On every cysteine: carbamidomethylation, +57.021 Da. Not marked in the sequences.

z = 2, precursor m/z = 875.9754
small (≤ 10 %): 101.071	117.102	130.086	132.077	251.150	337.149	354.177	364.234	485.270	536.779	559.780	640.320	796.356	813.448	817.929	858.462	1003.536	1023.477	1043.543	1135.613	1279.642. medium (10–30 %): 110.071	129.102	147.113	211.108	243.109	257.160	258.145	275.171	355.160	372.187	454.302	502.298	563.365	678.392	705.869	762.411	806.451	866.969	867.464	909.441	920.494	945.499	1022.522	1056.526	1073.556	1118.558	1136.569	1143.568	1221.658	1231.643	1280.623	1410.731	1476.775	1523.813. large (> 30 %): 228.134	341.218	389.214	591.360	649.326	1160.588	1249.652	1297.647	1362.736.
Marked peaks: 228.134 -> b2, 341.218 -> b3, 1160.588 -> y10, 1297.647 -> y11, 389.214 -> y3, 649.326 -> y11++, 1249.652 -> b11, 1362.736 -> b12, 591.360 -> b5, 867.464 -> prec-NH3++, 258.145 -> y2-NH3, 372.187 -> y3-NH3, 502.298 -> y4, 110.071 -> imm. H, 563.365 -> a5, 1231.643 -> b11-H2O, 705.869 -> y12++, 762.411 -> y13++, 1410.731 -> y12, 275.171 -> y2, 129.102 -> y1-H2O, 1476.775 -> b13, 1073.556 -> y9, 147.113 -> y1, 243.109 -> int. QN, 1136.569 -> b10, 945.499 -> y8, 257.160 -> y2-H2O, 866.969 -> prec-H2O++, 1523.813 -> y13, 678.392 -> b6, 454.302 -> b4, 211.108 -> b2-NH3, 1280.623 -> y11-NH3, 806.451 -> b7, 1221.658 -> a11, 1118.558 -> b10-H2O, 1143.568 -> y10-NH3, 1056.526 -> y9-NH3, 920.494 -> b8, 640.320 -> y11-H2O++, 813.448 -> y7-H2O, 251.150 -> int. LH, 817.929 -> y14-NH3++, 485.270 -> y4-NH3, 1003.536 -> b9-H2O, 130.086 -> y1-NH3, 1279.642 -> y11-H2O, 364.234 -> int. LLH, 101.071 -> imm. Q, 559.780 -> b10-H2O++
Plausible peptides:
- VQLLHSQNTS[+27.9949]LINQK (prob. 80%)
- VQLLHSQNT[+27.9949]SLINQK (prob. 10%)
Observed mass: 1749.936 Da

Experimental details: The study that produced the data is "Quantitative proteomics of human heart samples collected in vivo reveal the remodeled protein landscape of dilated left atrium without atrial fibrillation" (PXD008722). Sample from Homo sapiens. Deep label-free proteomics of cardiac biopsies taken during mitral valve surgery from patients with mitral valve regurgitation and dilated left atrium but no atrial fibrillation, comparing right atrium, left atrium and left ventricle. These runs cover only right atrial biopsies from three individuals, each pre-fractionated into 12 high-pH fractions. Sample details: material: right atrium biopsy; clinical group: mitral valve regurgitation; fraction: 4. For digestion, trypsin was used. The instrument in this experiment was Q Exactive; ions were fragmented by HCD.